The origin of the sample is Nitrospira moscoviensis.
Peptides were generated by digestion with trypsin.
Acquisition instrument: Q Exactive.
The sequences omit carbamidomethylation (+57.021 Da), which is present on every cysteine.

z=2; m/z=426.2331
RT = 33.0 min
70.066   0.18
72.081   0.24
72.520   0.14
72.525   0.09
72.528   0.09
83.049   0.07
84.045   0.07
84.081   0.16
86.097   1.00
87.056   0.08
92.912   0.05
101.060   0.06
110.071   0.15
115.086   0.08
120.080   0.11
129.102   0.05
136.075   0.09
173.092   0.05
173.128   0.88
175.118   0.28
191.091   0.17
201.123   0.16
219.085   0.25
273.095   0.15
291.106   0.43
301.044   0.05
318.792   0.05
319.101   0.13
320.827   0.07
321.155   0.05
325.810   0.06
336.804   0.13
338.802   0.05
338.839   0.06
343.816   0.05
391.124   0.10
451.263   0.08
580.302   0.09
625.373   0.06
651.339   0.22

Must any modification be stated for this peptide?
No, none to report.

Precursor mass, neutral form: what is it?
850.452 Da. Working: subtract the proton mass 1.00728 from the m/z, then multiply by 2.

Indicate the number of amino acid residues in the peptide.
Residues: 7.

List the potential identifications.
1) SLAEIYR [95%]

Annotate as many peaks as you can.
86.097 -> L/I immonium, 173.128 -> a(2), 175.118 -> y(1), 651.339 -> y(5), 201.123 -> b(2), 136.075 -> Y immonium, 580.302 -> y(4), 451.263 -> y(3), 84.045 -> E-H2O immonium, 321.155 -> y(2)-NH3